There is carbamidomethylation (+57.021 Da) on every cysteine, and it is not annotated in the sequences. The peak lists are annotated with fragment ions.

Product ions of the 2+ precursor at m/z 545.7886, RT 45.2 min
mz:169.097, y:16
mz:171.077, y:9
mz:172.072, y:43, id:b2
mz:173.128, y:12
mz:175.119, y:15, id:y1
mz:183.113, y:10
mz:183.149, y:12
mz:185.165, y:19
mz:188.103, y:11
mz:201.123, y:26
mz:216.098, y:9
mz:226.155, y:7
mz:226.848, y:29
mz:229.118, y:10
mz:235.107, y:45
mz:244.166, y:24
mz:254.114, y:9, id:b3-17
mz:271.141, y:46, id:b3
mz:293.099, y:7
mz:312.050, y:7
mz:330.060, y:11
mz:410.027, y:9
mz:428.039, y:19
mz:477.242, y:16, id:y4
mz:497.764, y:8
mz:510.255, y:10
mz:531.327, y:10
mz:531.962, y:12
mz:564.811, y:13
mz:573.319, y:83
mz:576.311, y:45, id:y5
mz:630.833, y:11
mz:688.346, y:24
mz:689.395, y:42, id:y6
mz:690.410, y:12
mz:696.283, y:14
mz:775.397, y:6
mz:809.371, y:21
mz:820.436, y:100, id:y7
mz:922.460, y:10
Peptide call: NGVMIVNTSR
Certainty: high
Not ruled out: none close
Calculated mass: 1089.5601 Da | Error: +2.4 ppm | Share of listed intensity explained: 37% | Protein match: D-lactate dehydrogenase (ldhA, P52643) | Protein's organism: Escherichia coli

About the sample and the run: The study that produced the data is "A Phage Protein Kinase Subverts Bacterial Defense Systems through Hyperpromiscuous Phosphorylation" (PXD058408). Organism: Escherichia coli. Conditions of this sample: material: cells. Cleavage enzyme: trypsin. For these spectra the fragmentation method was HCD.